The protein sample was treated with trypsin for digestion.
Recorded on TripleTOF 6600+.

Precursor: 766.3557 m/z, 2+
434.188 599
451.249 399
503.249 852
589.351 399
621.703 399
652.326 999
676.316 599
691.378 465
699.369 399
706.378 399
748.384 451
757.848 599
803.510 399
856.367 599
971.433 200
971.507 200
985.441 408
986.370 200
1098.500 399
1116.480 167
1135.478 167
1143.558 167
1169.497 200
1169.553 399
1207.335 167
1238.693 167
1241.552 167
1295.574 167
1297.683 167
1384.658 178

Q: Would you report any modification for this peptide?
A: No modifications to list.

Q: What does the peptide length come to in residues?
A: 14 residues long.

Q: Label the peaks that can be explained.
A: 503.25 y5 | 856.37 y8 | 985.44 y9 | 1098.50 y10 | 1169.55 y11 | 1384.66 y13 | 1241.55 b11 | 757.85 parent-NH3++

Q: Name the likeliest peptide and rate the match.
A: FSQALESEHPDGSK 0.99